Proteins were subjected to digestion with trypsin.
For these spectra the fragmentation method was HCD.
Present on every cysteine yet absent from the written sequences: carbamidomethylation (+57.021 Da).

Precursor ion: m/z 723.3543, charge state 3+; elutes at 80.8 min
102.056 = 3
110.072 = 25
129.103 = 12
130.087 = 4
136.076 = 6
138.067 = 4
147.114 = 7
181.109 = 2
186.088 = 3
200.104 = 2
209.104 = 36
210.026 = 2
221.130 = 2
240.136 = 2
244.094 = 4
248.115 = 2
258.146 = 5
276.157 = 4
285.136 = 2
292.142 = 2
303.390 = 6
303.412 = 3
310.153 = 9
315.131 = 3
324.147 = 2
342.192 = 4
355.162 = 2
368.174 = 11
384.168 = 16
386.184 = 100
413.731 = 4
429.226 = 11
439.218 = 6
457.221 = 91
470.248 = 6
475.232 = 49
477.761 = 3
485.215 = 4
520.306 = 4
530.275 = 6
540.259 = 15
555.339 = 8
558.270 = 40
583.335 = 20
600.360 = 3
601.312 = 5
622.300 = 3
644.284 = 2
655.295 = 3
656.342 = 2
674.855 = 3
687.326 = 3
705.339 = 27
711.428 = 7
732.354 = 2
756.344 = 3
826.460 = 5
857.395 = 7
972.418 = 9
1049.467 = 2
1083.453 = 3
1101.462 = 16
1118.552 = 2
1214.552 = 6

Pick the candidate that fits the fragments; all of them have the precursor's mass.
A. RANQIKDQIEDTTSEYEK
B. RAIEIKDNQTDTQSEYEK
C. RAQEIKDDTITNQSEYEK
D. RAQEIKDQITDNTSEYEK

It is A, RANQIKDQIEDTTSEYEK.

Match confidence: firm, 99%
Ion assignments:
ion	m/z
y1	147.114
y2	276.157
y3	439.218
y5	655.295
y6	756.344
y7	857.395
y8	972.418
y9	1101.462
y10	1214.552
b3	342.192
b4	470.248
b5	583.335
b6	711.428
b7	826.460
b7++	413.731
b8++	477.761
b11++	656.342
y1-H2O	129.103
y1-NH3	130.087
y2-H2O	258.146
y9-H2O	1083.453
a5	555.339
Imm-E	102.056
Imm-Y	136.076